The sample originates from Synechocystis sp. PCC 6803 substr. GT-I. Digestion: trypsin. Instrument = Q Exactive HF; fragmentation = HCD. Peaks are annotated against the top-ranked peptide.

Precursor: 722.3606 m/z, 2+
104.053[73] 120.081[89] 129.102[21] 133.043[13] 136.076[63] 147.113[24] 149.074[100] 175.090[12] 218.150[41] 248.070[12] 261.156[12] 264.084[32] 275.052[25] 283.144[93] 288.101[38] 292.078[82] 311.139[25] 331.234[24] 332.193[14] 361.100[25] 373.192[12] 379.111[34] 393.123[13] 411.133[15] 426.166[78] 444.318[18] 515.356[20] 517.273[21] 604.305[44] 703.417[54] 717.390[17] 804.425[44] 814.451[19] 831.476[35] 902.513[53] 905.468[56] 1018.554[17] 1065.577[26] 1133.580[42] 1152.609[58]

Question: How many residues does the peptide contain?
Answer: It contains 13 residues.

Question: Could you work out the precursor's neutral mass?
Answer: 1442.707 Da, from (m/z − 1.00728) × 2.

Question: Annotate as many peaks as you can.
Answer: 147.113: y1, 261.156: y2, 332.193: y3, 517.273: y5, 604.305: y6, 717.390: y7, 804.425: y8, 905.468: y9, 1018.554: y10, 1133.580: y11, 311.139: b2, 426.166: b3, 129.102: y1-18, 283.144: a2, 120.081: immonium F, 136.076: immonium Y

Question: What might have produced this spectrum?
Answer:
- FYDLTSISGQANK [0.99]
Likely also present: MC[Carbamidomethyl]SYAQGMALIAK, charge 2, m/z 722.34; its peaks: 218.150: y2, 292.078: b2, 331.234: y3, 379.111: b3, 444.318: y4, 515.356: y5, 703.417: y7, 831.476: y8, 902.513: y9, 1065.577: y10, 1152.609: y11